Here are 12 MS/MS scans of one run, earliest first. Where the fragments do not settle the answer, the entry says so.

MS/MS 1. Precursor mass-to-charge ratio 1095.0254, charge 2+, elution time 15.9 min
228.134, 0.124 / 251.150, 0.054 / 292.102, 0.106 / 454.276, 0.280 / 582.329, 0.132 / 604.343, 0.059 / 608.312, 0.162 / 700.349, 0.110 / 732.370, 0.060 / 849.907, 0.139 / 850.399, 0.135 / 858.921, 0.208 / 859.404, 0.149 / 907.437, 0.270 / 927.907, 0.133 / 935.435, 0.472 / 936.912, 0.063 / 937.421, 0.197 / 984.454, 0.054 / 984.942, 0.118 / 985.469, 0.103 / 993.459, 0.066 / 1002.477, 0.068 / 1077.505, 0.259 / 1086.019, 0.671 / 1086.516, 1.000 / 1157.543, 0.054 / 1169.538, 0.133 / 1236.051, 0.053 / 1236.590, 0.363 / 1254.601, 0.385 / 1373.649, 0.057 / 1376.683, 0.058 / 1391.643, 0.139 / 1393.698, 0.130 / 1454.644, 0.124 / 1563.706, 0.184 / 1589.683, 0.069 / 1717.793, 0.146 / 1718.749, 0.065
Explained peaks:
mz,ion
454.276,y4
582.329,y5
1157.543,y11
1254.601,y12
1391.643,y13
858.921,y16²⁺
228.134,b3
935.435,b9
1169.538,b11
1454.644,b15
936.912,b18²⁺
993.459,b19²⁺
849.907,y16-H2O²⁺
850.399,y16-NH3²⁺
907.437,y17-NH3²⁺
1589.683,b16-H2O
1717.793,b17-H2O
1718.749,b17-NH3
927.907,b18-H2O²⁺
984.454,b19-H2O²⁺
984.942,b19-NH3²⁺
1086.019,p-H2O²⁺
1086.516,p-NH3²⁺
251.150,internal HI
Proposed peptide: GVAMNPVEHPHGGGNH[Oxidation]QHIGK
Confidence in the match: 0.85
Competing matches: none found
Intensity explained: 70% | Bonds covered: 11 of 20 | From protein: Large ribosomal subunit protein uL2 (100118050, K7IWL3) | Location: 201-221

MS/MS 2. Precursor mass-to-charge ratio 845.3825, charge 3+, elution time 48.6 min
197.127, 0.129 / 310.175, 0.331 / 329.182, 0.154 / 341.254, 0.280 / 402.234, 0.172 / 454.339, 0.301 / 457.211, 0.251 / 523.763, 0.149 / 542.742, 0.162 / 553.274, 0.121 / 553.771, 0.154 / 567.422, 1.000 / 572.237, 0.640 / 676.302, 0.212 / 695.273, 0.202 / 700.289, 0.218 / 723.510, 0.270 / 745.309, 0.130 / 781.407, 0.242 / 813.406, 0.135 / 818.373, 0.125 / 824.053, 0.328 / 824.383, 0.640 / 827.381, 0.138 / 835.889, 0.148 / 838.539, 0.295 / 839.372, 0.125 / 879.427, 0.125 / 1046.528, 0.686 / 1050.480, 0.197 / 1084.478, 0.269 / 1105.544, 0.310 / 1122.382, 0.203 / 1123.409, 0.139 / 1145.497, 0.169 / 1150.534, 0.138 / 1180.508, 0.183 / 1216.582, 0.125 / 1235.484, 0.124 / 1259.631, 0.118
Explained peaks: none
Proposed peptide: no confident match

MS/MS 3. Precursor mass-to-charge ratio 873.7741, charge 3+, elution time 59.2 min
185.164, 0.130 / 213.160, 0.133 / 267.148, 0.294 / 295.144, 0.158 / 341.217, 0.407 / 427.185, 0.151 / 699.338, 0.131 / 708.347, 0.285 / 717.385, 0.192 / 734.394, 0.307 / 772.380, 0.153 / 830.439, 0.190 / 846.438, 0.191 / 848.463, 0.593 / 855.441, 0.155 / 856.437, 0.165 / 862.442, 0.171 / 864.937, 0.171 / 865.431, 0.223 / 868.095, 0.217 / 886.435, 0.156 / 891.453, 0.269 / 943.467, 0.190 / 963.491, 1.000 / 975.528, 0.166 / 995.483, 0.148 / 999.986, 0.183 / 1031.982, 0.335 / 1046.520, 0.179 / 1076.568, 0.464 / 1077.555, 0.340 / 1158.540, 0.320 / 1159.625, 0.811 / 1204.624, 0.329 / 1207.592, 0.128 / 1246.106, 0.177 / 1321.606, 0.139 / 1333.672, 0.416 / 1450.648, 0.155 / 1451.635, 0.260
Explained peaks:
mz,ion
848.463,y7
963.491,y8
1076.568,y9
1204.624,y10
1333.672,y11
856.437,y14²⁺
1246.106,y23²⁺
734.394,b8
995.483,b11
1158.540,b12
708.347,b14²⁺
772.380,b15²⁺
886.435,b17²⁺
943.467,b18²⁺
999.986,b19²⁺
717.385,y6-NH3
891.453,y15-NH3²⁺
699.338,b14-H2O²⁺
868.095,p-NH3³⁺
Proposed peptide: KGGGFSTVSSSYKEQLN[Deamidated]NLMTTLR
Confidence in the match: 0.99
Competing matches: none found
Intensity explained: 54% | Bonds covered: 12 of 23

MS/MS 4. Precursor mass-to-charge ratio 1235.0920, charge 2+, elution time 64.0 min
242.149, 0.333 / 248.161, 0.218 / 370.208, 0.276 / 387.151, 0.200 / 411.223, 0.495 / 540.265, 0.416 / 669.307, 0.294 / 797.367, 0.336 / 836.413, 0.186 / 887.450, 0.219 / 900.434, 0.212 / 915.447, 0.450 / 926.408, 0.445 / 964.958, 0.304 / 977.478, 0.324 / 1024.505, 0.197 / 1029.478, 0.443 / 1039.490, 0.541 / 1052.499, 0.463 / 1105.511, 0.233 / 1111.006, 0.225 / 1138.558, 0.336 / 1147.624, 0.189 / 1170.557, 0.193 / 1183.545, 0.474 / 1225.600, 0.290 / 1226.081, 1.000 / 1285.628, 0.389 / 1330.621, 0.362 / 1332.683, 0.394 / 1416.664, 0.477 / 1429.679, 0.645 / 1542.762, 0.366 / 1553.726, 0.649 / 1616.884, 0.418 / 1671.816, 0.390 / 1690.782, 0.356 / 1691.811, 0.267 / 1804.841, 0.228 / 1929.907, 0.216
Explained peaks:
mz,ion
248.161,y2
411.223,y3
540.265,y4
669.307,y5
797.367,y6
926.408,y7
1039.490,y8
1138.558,y9
1285.628,y10
1416.664,y11
1553.726,y12
1690.782,y13
1804.841,y14
242.149,b2
370.208,b3
915.447,b7
1052.499,b8
1183.545,b9
1330.621,b10
1429.679,b11
1542.762,b12
1671.816,b13
836.413,b13²⁺
900.434,b14²⁺
964.958,b15²⁺
1029.478,b16²⁺
1111.006,b17²⁺
1105.511,y17-NH3²⁺
887.450,a7
1024.505,a8
1226.081,p-NH3²⁺
387.151,internal EQE
Proposed peptide: LQQFFNHHMFVLEQEEYTK with an M+1 precursor
Confidence in the match: 0.99
Competing matches: none found
Intensity explained: 84% | Bonds covered: 15 of 18

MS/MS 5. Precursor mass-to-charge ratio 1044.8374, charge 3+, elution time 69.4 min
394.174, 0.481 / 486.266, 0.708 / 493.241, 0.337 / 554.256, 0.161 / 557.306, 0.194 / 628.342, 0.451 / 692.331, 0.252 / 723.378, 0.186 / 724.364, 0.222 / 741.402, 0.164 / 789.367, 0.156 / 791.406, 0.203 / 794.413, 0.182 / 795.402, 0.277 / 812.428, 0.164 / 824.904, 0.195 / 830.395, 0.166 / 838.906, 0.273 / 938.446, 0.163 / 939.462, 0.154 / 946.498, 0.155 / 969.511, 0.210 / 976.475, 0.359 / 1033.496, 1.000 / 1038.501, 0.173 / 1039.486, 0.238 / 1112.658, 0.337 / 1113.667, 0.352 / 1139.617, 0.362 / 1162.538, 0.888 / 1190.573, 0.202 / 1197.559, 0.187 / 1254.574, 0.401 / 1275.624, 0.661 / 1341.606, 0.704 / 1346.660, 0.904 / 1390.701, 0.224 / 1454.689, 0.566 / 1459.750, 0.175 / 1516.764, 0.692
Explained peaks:
mz,ion
628.342,y6
791.406,y7
938.446,y8
1039.486,y9
1197.559,y11
1254.574,y12
1341.606,y13
1454.689,y14
789.367,b13²⁺
838.906,b14²⁺
1190.573,y12-CH4SO
1390.701,y14-CH4SO
830.395,b14-NH3²⁺
1038.501,p-NH3³⁺
Proposed peptide: C[Carbamidomethyl]DVDIRKDLYANNVLSGGTTM[Oxidation]YPGIADR with an M+2 precursor
Confidence in the match: 0.90
Competing matches: none found
Intensity explained: 30% | Bonds covered: 9 of 27 | From protein: Actin (100117792, A0A7M7G343) | Location: 286-313

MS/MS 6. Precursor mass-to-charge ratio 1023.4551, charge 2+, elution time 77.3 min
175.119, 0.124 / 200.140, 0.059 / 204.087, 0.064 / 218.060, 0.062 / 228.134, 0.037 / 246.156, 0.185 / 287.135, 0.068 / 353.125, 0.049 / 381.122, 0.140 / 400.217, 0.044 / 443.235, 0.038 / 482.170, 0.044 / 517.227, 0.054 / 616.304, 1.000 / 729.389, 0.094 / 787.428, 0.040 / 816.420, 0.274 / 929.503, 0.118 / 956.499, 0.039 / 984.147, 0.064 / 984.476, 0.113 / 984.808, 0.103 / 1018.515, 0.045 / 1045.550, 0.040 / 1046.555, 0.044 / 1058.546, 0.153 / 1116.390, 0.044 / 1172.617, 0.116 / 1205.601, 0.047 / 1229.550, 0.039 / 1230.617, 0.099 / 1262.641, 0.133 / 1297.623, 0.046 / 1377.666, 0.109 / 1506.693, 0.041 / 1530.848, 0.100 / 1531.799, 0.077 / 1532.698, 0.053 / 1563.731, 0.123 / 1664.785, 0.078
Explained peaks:
mz,ion
175.119,y1
246.156,y2
616.304,y6
729.389,y7
816.420,y8
929.503,y9
1058.546,y10
1262.641,y12
1377.666,y13
1506.693,y14
1563.731,y15
1664.785,y16
218.060,b2
381.122,b3
482.170,b4
1116.390,b10
353.125,a3
Proposed peptide: C[Carbamidomethyl]GYTGEDGFEISIPGTDAR with an M+1 precursor
Confidence in the match: 0.99
Competing matches: none found
Intensity explained: 66% | Bonds covered: 13 of 18 | From protein: Aminomethyltransferase (A0A7M7G630) | Location: 318-336

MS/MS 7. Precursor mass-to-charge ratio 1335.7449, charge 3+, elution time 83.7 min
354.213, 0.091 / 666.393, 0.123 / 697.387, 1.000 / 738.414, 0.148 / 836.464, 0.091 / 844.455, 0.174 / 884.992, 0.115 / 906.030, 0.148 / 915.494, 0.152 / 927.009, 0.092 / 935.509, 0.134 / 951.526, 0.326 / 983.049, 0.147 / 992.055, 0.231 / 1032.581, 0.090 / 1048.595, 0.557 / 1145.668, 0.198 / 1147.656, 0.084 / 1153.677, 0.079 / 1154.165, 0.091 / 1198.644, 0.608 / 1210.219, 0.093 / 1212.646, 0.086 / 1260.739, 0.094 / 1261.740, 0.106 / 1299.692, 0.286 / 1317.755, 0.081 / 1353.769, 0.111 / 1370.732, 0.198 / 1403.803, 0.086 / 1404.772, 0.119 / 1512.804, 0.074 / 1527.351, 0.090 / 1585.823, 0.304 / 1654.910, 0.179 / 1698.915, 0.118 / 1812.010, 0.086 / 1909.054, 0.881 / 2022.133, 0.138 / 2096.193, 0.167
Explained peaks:
mz,ion
697.387,y6
844.455,y7
915.494,y8
1198.644,y11
1299.692,y12
1370.732,y13
1585.823,y15
1698.915,y16
1812.010,y17
1909.054,y18
2022.133,y19
1527.351,y30²⁺
738.414,b7
951.526,b9
1048.595,b10
1147.656,b11
1260.739,b12
1317.755,b13
884.992,b18²⁺
935.509,b19²⁺
992.055,b20²⁺
2096.193,b21
1153.677,b23²⁺
1210.219,b24²⁺
1403.803,b28²⁺
927.009,b19-NH3²⁺
983.049,b20-H2O²⁺
354.213,internal PQK
666.393,internal PQKVNV
1261.740,b12 M+1
Proposed peptide: GLDPQKVNVPVIGGHSGITIIPLISQATPSVAFPPDQLK with an M+1 precursor
Confidence in the match: 0.99
Competing matches: none found
Intensity explained: 85% | Bonds covered: 19 of 38 | From protein: Malate dehydrogenase (A0A7M7Q803) | Location: 189-227

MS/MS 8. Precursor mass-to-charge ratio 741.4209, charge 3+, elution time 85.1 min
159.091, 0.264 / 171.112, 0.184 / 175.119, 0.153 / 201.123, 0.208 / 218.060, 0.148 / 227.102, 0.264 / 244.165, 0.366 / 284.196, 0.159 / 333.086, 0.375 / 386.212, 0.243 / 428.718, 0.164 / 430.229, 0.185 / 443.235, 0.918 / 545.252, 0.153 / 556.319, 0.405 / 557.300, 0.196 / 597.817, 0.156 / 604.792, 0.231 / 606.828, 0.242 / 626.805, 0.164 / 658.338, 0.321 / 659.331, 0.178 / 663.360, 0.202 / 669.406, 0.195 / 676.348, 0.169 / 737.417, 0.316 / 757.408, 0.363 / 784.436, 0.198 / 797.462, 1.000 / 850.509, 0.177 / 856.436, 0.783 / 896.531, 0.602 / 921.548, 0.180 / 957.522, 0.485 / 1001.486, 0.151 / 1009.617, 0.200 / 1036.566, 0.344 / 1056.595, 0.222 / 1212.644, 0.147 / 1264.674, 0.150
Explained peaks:
mz,ion
175.119,y1
386.212,y4
443.235,y5
556.319,y6
669.406,y7
797.462,y9
896.531,y10
1009.617,y11
557.300,b10²⁺
1212.644,b11
606.828,b11²⁺
663.360,b12²⁺
597.817,b11-H2O²⁺
171.112,internal LG
284.196,internal ILG
Proposed peptide: EGKKDIEIAEVIVGAILGPGGR with an M+1 precursor
Confidence in the match: 0.90
Competing matches: none found
Intensity explained: 43% | Bonds covered: 9 of 21 | From protein: K Homology domain-containing protein (A0A7M7HCV5) | Location: 443-464

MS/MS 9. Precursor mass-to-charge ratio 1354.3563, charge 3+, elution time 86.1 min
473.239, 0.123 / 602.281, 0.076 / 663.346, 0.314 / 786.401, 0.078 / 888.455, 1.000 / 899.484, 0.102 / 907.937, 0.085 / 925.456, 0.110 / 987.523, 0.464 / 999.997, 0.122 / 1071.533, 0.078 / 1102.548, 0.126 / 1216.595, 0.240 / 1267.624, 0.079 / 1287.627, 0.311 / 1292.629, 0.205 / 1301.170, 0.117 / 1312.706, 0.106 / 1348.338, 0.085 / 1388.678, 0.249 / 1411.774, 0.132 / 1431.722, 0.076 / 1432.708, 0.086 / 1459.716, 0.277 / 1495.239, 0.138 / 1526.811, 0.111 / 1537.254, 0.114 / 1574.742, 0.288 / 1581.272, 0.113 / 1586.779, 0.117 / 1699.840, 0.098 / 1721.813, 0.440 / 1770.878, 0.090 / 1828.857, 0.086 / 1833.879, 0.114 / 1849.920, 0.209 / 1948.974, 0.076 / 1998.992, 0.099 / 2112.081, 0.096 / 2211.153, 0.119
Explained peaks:
mz,ion
663.346,y5
888.455,y7
987.523,y8
1102.548,y9
1216.595,y10
1287.627,y11
1388.678,y12
1459.716,y13
1574.742,y14
1721.813,y15
1849.920,y16
925.456,y16²⁺
1948.974,y17
1267.624,y22²⁺
1581.272,y28²⁺
786.401,b7
899.484,b8
1071.533,b10
1312.706,b12
1411.774,b13
1526.811,b14
1770.878,b16
1998.992,b18
999.997,b18²⁺
2112.081,b19
2211.153,b20
1301.170,b23²⁺
1537.254,b28²⁺
1348.338,p-NH3³⁺
473.239,internal PIFD
602.281,internal PIFDE
Proposed peptide: LAPIFDELGDKLVDEDVEIVKFDATANDVPQPYEVR with an M+1 precursor
Confidence in the match: 0.99
Competing matches: none found
Intensity explained: 86% | Bonds covered: 20 of 35 | From protein: Protein disulfide-isomerase (A0A7M7G183) | Location: 406-441

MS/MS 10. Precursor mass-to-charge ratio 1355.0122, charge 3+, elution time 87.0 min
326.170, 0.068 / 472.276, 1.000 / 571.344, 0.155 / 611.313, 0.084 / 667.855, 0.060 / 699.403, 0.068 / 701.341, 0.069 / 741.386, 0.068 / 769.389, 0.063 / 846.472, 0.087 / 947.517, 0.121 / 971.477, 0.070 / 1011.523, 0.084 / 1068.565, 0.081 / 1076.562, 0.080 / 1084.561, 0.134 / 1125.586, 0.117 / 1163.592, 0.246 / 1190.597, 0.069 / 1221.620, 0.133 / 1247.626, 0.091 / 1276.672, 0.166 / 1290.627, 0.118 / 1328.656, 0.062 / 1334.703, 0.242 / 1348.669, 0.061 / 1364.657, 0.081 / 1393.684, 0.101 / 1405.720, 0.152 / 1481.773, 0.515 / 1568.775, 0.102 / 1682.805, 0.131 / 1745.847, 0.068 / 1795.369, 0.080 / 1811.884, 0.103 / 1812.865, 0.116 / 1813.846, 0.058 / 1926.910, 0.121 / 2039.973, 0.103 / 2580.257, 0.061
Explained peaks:
mz,ion
472.276,y4
571.344,y5
699.403,y6
846.472,y7
947.517,y8
1076.562,y9
1163.592,y10
1276.672,y11
1405.720,y12
1568.775,y13
1926.910,y16
2039.973,y17
2580.257,y22
1290.627,y22²⁺
701.341,b6
971.477,b9
1084.561,b10
1221.620,b11
611.313,b11²⁺
1334.703,b12
667.855,b12²⁺
1481.773,b13
741.386,b13²⁺
1011.523,b18²⁺
1125.586,b20²⁺
1328.656,b23²⁺
1745.847,b30²⁺
1795.369,b31²⁺
1348.669,p-NH3³⁺
326.170,internal PDI
Proposed peptide: IQSDKEGNVIHLFPWSGILDENYELSETFQVPDIK with an M+2 precursor
Confidence in the match: 0.99
Competing matches: none found
Intensity explained: 83% | Bonds covered: 19 of 34

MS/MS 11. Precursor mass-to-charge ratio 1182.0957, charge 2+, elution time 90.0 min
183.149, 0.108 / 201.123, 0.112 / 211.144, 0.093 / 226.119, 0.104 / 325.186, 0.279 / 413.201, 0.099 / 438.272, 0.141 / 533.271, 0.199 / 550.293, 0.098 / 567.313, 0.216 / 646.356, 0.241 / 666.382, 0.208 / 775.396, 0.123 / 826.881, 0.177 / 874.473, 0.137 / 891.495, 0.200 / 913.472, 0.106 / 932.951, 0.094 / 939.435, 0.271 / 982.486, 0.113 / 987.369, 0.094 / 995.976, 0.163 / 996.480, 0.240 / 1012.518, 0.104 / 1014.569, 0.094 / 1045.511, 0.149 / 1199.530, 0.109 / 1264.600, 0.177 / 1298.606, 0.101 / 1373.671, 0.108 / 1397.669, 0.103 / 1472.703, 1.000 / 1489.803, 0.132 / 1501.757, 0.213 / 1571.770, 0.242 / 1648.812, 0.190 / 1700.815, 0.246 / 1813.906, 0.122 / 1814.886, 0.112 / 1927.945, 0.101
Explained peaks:
mz,ion
1472.703,y13
1571.770,y14
1700.815,y15
1813.906,y16
1927.945,y17
226.119,b3
891.495,b9
1373.671,b13
1648.812,b15
533.271,b6-NH3
646.356,b7-NH3
775.396,b8-NH3
874.473,b9-NH3
183.149,internal PL-CO
211.144,internal PL
325.186,internal PLN
438.272,internal PLNL
567.313,internal PLNLE
666.382,internal PLNLEV
Proposed peptide: GPAPLNLEVPAYEFQNDIVVVG, carrying a sodium ion in place of a proton (+21.982 Da) at an undetermined site
Confidence in the match: 0.40
Competing matches: none found

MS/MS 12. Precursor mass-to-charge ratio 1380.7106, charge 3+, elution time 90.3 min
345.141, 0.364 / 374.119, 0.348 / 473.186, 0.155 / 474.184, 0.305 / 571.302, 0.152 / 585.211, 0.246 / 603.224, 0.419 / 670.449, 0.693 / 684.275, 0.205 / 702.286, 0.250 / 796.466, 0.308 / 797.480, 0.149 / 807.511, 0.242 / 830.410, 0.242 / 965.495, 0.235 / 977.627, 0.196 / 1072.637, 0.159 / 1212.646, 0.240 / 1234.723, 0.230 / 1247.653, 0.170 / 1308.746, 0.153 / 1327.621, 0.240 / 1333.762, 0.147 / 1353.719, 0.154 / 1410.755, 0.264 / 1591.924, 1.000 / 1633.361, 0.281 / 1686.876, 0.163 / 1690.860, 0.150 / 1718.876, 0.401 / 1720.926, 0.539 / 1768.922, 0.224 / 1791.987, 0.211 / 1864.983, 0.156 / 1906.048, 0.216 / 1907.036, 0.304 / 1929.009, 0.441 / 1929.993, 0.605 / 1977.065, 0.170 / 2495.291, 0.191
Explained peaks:
mz,ion
670.449,y6
807.511,y7
977.627,y9
1234.723,y11
1591.924,y14
796.466,y14²⁺
1791.987,y16
1907.036,y17
1212.646,y22²⁺
2495.291,y23
1410.755,y26²⁺
1633.361,y31²⁺
1690.860,y32²⁺
1768.922,y34²⁺
345.141,b3
474.184,b4
603.224,b5
702.286,b6
585.211,b5-H2O
684.275,b6-H2O
374.119,internal DEE
473.186,internal DEEV
Proposed peptide: TQDEEVGDGTTSVIVLAGEM[Oxidation]LAN[Deamidated]AEPFLEQGLHPTVIIK with an M+1 precursor
Confidence in the match: 0.55
Competing matches: TQDEEVGDGTTSVIVLAGEM[Oxidation]LANAEPFLEQGLHPTVIIK with an M+2 precursor, probability 0.35
From protein: T-complex protein 1 subunit gamma (A0A7M6UMW5) | Location: 88-126

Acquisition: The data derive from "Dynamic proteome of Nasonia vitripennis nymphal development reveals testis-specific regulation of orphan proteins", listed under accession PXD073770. Source organism: Nasonia vitripennis. Proteomic profiling of heads, legs and testes of Nasonia vitripennis males across four successive pupal stages (white, red-eyed white, bicolor, black nymph), with a focus on testis differentiation. Each tissue and stage was sampled as three independent pools of 64 wasps. Proteins were proteolysed with trypsin. Spectra from Q Exactive HF.